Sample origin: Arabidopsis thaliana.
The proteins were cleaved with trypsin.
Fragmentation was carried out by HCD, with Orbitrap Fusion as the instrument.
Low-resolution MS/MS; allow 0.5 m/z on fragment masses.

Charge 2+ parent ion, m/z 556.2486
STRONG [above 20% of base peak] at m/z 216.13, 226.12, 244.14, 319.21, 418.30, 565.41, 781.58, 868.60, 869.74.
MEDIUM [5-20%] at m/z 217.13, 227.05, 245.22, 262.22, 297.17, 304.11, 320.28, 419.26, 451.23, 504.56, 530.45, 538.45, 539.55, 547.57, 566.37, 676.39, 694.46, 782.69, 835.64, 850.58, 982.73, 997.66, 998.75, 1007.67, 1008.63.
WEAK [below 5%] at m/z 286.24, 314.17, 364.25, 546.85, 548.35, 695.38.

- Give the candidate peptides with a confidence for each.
    NESSEFVGDK (99%)

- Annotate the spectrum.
  216.13 is a2, 226.12 is b2-H2O, 244.14 is b2, 262.22 is y2, 314.17 is b3-NH3, 319.21 is y3, 418.30 is b4 or y4, 530.45 is b5-NH3, 547.57 is prec-H2O²⁺, 565.41 is y5, 566.37 is y5 iso1, 694.46 is y6 or b6, 781.58 is y7, 782.69 is y7 iso1, 868.60 is y8, 869.74 is y8 iso1, 997.66 is y9, 998.75 is y9 iso1

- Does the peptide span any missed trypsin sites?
  No missed cleavages.

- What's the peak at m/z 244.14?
  The peak at m/z 244.14 belongs to b2, i.e. the first 2 residues (NE), charge 1+.